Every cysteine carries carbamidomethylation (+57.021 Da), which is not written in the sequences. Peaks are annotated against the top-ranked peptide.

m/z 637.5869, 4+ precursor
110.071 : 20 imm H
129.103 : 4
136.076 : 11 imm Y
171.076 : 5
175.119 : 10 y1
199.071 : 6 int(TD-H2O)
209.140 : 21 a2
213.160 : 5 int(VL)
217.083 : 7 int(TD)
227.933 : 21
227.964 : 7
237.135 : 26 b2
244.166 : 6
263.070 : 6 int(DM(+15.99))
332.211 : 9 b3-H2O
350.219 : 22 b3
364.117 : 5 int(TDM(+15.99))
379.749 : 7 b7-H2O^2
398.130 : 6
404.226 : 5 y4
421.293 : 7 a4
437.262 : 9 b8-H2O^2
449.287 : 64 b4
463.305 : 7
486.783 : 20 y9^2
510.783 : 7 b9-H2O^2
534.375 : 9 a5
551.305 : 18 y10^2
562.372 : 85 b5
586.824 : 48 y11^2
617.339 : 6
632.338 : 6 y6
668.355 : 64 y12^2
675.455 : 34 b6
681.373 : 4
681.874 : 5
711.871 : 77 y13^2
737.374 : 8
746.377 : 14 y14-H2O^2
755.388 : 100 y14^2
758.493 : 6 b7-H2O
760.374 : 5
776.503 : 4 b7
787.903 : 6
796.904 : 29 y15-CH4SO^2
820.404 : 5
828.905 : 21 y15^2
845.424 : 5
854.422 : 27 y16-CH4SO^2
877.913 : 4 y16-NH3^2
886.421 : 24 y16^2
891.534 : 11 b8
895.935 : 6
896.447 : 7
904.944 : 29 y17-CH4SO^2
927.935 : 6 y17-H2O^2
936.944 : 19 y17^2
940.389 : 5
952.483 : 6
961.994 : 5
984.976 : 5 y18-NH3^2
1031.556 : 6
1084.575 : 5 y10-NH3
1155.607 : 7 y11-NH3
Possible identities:
- HVLVILTDM(+15.99)SSYAEALREVSAAR [0.99]
PTMs: oxidation on M9
Precursor error: +0.9 ppm
Matched intensity: 87%
Bonds covered: 16 of 22
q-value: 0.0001
Order not fixed by the main ion series: H1-V2, A15-R17, E18-V19, S20-A22

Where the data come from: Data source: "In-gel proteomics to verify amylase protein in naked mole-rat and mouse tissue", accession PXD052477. The study's record names Mus musculus and Heterocephalus glaber. The sample: extract: in-gel tryptic digest. For digestion, trypsin was used. Fragment spectra were generated by HCD and measured on Orbitrap Exploris 480.